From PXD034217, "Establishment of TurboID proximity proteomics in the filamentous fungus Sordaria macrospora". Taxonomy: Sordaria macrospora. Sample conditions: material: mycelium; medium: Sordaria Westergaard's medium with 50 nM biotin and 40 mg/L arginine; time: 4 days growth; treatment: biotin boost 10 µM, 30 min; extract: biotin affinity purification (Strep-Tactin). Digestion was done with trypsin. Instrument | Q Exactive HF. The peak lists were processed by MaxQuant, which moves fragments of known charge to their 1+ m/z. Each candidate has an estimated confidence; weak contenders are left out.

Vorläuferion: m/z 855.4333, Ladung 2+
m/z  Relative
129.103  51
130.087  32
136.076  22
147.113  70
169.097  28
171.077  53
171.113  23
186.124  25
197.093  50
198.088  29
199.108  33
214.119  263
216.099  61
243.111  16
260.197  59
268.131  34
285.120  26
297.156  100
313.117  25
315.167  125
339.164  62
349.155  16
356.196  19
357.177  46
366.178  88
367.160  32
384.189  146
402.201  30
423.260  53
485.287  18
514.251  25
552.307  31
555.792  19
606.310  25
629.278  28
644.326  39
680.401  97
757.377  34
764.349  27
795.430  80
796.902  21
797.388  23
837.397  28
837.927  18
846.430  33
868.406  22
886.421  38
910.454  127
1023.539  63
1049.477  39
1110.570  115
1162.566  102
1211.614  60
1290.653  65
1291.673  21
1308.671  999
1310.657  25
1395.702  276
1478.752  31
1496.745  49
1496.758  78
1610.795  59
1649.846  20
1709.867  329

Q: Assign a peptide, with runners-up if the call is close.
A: VNTSPTSIDDKEYLK
Conf.: confident, 99%

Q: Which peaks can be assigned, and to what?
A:
- 129.103: y1-18
- 130.087: y1-17
- 136.076: imm. Y
- 147.113: y1
- 171.113: internal-PT-28
- 186.124: a2
- 197.093: b2-17
- 198.088: internal-NT-18
- 199.108: internal-PT
- 214.119: b2
- 216.099: internal-NT
- 260.197: y2
- 297.156: b3-18
- 315.167: b3
- 384.189: b4-18
- 402.201: b4
- 423.260: y3
- 514.251: internal-PTSID
- 552.307: y4
- 555.792: y9(2+)
- 606.310: y10(2+)
- 629.278: internal-PTSIDD
- 680.401: y5
- 795.430: y6
- 796.902: y14-18(2+)
- 797.388: y14-17(2+)
- 846.430: prec-18(2+)
- 910.454: y7
- 1023.539: y8
- 1110.570: y9
- 1211.614: y10
- 1290.653: y11-18
- 1308.671: y11
- 1395.702: y12
- 1478.752: y13-18
- 1496.745: y13
- 1610.795: y14
- 1709.867: prec

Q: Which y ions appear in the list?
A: y1, y2, y3, y4, y5, y6, y7, y8, y9, y10, y11, y12, y13 and y14.